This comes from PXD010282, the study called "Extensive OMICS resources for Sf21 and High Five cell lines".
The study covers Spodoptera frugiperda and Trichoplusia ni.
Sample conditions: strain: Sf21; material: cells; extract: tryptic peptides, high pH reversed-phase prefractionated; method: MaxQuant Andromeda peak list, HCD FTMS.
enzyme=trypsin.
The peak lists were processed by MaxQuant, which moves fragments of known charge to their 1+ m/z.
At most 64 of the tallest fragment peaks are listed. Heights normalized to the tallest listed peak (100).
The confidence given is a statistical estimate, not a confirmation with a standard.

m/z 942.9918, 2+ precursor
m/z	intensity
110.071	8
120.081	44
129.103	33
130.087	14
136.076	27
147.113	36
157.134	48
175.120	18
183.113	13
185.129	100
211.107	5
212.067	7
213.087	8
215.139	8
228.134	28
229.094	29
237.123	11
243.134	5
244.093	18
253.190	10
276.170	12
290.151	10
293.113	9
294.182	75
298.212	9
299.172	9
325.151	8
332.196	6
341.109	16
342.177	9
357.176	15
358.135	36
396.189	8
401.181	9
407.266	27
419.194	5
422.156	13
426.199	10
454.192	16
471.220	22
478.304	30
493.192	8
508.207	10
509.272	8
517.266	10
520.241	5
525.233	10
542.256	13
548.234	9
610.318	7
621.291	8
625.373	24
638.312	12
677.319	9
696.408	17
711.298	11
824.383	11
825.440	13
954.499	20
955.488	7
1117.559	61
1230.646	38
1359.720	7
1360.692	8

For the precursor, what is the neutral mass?
It comes to 1883.969 Da, via (m/z − 1.00728) × 2.

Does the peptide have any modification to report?
Modifications to report: none.

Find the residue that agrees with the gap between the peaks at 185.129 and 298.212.
It works out to 113.083, which fits leucine or isoleucine (L/I) (residue mass 113.084).

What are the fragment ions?
- 147.11: y1
- 294.18: y2
- 407.27: y3
- 478.30: y4
- 625.37: y5
- 696.41: y6
- 954.50: y8
- 1117.56: y9
- 1230.65: y10
- 185.13: b2
- 298.21: b3
- 129.10: y1-H2O
- 130.09: y1-NH3
- 276.17: y2-H2O
- 509.27: b5-NH3
- 638.31: b6-NH3
- 157.13: a2
- 215.14: internal-EL-CO
- 228.13: internal-IN
- 229.09: internal-NN
- 243.13: internal-EL
- 244.09: internal-NE
- 290.15: internal-AFA
- 293.11: internal-YE
- 299.17: internal-AIN
- 332.20: internal-FAI
- 342.18: internal-INN
- 357.18: internal-NEL
- 358.14: internal-NNE
- 419.19: internal-EAFA
- 422.16: internal-YEE
- 471.22: internal-INNE
- 493.19: internal-YEEA
- 520.24: internal-NELY
- 120.08: imm. F
- 136.08: imm. Y

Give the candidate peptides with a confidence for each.
IAINNELYEEAFAIFK (prob. 0.99)

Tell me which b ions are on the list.
b2 and b3.

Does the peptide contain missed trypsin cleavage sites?
No, none.